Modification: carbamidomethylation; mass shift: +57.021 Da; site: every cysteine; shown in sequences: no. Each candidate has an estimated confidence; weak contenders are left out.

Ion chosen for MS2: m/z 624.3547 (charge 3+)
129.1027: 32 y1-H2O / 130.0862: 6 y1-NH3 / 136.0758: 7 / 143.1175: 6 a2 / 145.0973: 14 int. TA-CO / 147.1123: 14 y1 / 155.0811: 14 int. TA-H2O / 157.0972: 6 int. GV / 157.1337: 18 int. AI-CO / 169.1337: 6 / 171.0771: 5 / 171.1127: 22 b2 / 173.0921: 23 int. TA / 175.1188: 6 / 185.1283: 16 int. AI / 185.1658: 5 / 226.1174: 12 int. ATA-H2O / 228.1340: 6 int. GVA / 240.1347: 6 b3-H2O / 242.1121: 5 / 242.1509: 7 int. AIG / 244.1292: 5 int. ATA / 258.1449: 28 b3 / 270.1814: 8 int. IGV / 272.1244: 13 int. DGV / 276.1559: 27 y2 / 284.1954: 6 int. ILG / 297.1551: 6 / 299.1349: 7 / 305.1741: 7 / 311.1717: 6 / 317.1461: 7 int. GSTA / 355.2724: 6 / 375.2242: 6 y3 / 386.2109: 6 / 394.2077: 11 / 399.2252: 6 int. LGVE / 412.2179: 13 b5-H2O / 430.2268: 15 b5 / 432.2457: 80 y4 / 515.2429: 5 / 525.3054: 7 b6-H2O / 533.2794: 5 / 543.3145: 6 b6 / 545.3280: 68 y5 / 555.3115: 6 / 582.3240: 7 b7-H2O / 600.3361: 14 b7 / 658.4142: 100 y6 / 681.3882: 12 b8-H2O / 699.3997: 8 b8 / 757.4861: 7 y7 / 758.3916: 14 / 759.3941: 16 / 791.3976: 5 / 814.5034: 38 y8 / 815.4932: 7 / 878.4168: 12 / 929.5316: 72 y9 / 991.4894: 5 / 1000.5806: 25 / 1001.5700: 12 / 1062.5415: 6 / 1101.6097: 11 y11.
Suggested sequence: LGSTAIGVATADGVILGVEK
Estimated probability: 99%
Elemental formula: C82H143N21O28
Theoretical neutral mass: 1870.0411 Da
Precursor error: +0.6 ppm
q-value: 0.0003
Organism: Verticillium dahliae
Residues whose order the peaks leave open: L1-G2, T4-A5, T10-A11

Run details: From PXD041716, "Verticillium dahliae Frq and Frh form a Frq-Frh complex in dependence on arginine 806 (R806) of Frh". Species sampled: Verticillium dahliae JR2. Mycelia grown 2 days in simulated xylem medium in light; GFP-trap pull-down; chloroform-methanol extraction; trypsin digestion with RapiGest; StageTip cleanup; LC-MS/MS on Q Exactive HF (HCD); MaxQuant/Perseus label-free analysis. Sample conditions: strain: JR2; material: mycelium; medium: simulated xylem medium; time: 2 days; extract: GFP pull-down eluate. Digest: trypsin. Instrument for these spectra: Q Exactive HF. Fragments with a clear isotope pattern were recalculated as singly charged ions.